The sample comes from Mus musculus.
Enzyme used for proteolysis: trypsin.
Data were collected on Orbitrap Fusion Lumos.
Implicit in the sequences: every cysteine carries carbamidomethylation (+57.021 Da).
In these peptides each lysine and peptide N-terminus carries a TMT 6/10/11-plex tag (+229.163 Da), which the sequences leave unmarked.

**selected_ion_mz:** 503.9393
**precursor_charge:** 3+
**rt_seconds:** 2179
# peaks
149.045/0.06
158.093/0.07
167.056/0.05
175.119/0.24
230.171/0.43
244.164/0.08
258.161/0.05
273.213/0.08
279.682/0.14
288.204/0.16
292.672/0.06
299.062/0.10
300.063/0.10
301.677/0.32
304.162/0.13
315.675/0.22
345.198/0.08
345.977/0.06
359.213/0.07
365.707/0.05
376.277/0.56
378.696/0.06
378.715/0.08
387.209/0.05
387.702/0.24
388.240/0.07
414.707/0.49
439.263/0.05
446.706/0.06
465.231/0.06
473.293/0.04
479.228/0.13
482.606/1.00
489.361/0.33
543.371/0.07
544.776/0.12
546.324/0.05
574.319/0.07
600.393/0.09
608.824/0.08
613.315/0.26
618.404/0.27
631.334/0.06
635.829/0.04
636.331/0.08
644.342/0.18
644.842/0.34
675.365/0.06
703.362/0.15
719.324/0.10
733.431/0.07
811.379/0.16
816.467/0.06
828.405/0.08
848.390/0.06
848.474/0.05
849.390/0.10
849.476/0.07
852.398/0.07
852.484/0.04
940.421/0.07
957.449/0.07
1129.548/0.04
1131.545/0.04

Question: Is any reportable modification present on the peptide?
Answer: Yes, specifically oxidation on M4.

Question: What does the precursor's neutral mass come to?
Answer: The calculation (m/z − 1.00728) × 3 returns 1508.796 Da.

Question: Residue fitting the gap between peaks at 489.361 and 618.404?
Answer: Gap 129.043: glutamate (E), residue mass 129.043.

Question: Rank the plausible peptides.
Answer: ERDM[+15.9949]DELK, probability 99%

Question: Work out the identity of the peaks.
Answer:
* 376.277 = y1
* 489.361 = y2
* 618.404 = y3
* 733.431 = y4
* 359.213 = b1
* 258.161 = b2++
* 315.675 = b3++
* 446.706 = b5++
* 600.393 = y3-H2O
* 816.467 = y5-CH4SO
* 613.315 = b3-NH3
* 828.405 = b5-CH4SO
* 957.449 = b6-CH4SO
* 482.606 = precursor-CH4SO+++
* 230.171 = cleaved tag